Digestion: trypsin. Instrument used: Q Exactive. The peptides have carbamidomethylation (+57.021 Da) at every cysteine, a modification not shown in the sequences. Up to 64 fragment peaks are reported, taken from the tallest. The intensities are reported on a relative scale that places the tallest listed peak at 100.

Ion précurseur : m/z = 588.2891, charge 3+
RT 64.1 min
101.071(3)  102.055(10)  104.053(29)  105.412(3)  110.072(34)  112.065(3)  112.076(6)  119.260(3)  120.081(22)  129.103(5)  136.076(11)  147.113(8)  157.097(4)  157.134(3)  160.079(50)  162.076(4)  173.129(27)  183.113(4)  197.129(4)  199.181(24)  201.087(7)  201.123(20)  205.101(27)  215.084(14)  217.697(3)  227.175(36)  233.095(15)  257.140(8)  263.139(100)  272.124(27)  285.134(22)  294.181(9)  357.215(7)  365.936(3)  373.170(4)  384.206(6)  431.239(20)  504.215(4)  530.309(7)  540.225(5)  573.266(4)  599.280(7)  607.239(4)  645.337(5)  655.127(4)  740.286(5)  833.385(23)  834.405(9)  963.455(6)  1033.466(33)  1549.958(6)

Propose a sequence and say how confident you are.
MTVGDIIAEGMDVHFK
Confidence: 0.99

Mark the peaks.
mz,ion
102.055,imm. E
104.053,imm. M
110.072,imm. H
120.081,imm. F
129.103,y1-H2O
147.113,y1
205.101,a2
215.084,b2-H2O
233.095,b2
257.140,y4-NH3²⁺
272.124,int. VGD
294.181,y2
373.170,int. TVGD
431.239,y3
504.215,b5
530.309,y4
599.280,b6-H2O
645.337,y5
833.385,y7
1033.466,y9

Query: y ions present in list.
y1, y2, y3, y4, y5, y7 and y9.

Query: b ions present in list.
b2 and b5.

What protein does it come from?
Oligopeptide ABC transporter ATPase (ykfD, S5ZPN4, Treponema pedis), residues 107 to 122.